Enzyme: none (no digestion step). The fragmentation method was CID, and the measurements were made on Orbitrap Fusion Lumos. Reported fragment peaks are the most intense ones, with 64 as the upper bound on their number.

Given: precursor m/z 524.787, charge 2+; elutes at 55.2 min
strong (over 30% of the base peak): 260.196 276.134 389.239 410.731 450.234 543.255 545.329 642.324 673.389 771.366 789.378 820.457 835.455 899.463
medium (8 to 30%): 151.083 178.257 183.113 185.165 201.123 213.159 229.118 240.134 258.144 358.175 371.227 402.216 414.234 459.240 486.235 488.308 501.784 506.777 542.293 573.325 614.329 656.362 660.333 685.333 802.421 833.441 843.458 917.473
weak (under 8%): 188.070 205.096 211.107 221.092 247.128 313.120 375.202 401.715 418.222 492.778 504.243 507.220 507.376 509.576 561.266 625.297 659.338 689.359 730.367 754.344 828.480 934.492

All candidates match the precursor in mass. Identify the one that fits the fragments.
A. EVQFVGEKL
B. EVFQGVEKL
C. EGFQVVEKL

B, namely EVFQGVEKL. How many b and y ions match? 11 for A, 14 for B and 8 for C.

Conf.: 0.99
Matched peaks:
201.12 → a_2
211.11 → b_2-H2O
229.12 → b_2
240.13 → int EK-H2O
258.14 → int EK
260.20 → y_2
276.13 → int FQ
358.18 → b_3-H2O
371.23 → y_3-H2O
375.20 → int VFQ
389.24 → y_3
402.22 → y_7-NH3(2+)
410.73 → y_7(2+)
414.23 → int GVEK
450.23 → b_8-H2O(2+)
459.24 → b_8(2+)
486.24 → b_4-H2O
488.31 → y_4
504.24 → b_4
543.26 → b_5-H2O
545.33 → y_5
561.27 → b_5
642.32 → b_6-H2O
656.36 → y_6-NH3
660.33 → b_6
673.39 → y_6
771.37 → b_7-H2O
789.38 → b_7
820.46 → y_7
899.46 → b_8-H2O
917.47 → b_8